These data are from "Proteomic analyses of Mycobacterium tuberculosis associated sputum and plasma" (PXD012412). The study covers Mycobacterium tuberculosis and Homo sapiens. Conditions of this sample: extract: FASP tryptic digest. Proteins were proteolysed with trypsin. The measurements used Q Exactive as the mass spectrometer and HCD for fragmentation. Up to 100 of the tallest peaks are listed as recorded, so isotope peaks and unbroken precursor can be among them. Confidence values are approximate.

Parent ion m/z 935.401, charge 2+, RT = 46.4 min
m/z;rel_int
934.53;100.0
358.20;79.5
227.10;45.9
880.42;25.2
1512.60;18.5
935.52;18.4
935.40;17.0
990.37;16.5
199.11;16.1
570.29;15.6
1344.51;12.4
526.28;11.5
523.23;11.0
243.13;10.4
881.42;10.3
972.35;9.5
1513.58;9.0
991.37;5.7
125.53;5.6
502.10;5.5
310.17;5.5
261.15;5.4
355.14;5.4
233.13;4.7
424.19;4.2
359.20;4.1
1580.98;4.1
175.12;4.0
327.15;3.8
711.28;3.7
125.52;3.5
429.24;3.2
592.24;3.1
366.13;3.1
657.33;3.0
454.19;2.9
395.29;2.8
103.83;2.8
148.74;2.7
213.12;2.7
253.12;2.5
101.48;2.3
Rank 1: SC[Carbamidomethyl]DKTHTC[Carbamidomethyl]PPC[Carbamidomethyl]PAPEL - probable, 90%
Calculated monoisotopic mass: 1868.7855 Da; Cleavages seen: 6 of 15; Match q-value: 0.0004; Measured neutral mass: 1868.787 Da; Specificity: one end was not made by the enzyme; Residues whose order the peaks leave open: S1-T5, H6-C8, P9-C11, E15-L16
Interpreted peaks:
ion	m/z
int. PE-28	199.11
int. PE	227.10
y2-18	243.13
y2	261.15
int. C[Carbamidomethyl]PP	355.14
y3	358.20
y3 isotope	359.20
y4	429.24
int. PPC[Carbamidomethyl]PA	523.23
y5	526.28
b5	592.24
b6-18	711.28
y8	880.42
precursor^2	935.40
b8-18	972.35
b8	990.37
b8 isotope	991.37
b11	1344.51
b13	1512.60